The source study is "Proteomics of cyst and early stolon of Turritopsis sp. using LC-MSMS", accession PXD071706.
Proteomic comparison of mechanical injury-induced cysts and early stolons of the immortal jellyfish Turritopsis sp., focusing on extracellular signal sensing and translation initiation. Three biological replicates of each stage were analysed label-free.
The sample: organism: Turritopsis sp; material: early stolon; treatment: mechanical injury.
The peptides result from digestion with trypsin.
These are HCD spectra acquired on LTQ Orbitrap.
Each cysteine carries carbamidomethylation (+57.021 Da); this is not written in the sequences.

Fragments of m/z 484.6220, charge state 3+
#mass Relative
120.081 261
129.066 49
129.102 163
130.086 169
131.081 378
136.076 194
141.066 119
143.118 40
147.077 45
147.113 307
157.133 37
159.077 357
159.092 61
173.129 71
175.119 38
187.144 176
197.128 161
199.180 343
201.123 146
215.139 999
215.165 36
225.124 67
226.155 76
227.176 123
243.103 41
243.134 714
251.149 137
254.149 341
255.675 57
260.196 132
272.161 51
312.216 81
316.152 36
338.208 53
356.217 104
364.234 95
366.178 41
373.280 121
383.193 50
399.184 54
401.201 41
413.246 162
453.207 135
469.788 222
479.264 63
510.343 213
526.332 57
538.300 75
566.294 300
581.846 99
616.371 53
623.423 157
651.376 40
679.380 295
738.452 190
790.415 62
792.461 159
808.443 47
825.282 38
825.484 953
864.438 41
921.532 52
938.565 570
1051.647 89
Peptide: GTIEILSDIHLIK
Match probability: 99%
Mods: none
Mass error: +3.2 ppm
Matched intensity: 81%
Cleavages seen: 11 of 12
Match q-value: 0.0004
Measured neutral mass: 1450.844 Da
Order not fixed by the main ion series: G1-T2
Fragment ions: 129.102 y1-H2O+, 130.086 y1-NH3+, 131.081 a2+, 141.066 b2-H2O+, 147.113 y1+, 159.077 b2+, 173.129 int. LS-CO, 187.144 y3++, 197.128 int. TI-H2O, 199.180 int. IL-CO, 201.123 int. LS, 215.139 int. TI, 225.124 int. IE-H2O, 227.176 int. IL, 243.134 int. IE, 251.149 int. IH, 254.149 b3-H2O+, 255.675 y4++, 260.196 y2+, 272.161 b3+, 312.216 y5++, 316.152 int. LSD, 338.208 int. IEI-H2O, 356.217 int. IEI, 364.234 int. IHL, 366.178 int. DIH, 373.280 y3+, 383.193 b4-H2O+, 401.201 b4+, 413.246 y7++, 453.207 int. SDIH, 469.788 y8++, 479.264 int. DIHL, 510.343 y4+, 526.332 y9++, 581.846 y10-H2O++, 623.423 y5+, 738.452 y6+, 825.484 y7+, 921.532 y8-NH3+, 938.565 y8+, 1051.647 y9+